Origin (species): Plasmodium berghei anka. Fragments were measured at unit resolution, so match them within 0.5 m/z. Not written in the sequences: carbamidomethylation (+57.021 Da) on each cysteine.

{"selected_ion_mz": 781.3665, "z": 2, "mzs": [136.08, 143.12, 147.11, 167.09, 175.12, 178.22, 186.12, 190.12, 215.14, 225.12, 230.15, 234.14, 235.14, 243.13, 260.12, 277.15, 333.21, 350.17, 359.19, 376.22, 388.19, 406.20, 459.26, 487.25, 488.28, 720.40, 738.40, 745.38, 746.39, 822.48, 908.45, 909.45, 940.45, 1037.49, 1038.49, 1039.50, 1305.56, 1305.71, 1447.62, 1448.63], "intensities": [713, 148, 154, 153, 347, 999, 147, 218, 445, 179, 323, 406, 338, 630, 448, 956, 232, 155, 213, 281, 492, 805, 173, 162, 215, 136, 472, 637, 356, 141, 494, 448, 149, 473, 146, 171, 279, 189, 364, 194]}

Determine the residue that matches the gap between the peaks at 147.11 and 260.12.
The interval measures 113.01 and matches leucine or isoleucine (L/I), residue mass 113.08.

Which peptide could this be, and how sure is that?
LNDT(ph)EYKMNLLK
Reliability: almost certain

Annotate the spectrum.
y(1): 147.11
y(2): 260.12
y(4): 487.25
y(6): 746.39
y(7): 909.45
imm(Y): 136.08

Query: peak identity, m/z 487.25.
The annotation at m/z 487.25 is y(4), which stands for the last 4 residues (NLLK), charge 1+.

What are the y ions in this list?
y1, y2, y4, y6 and y7.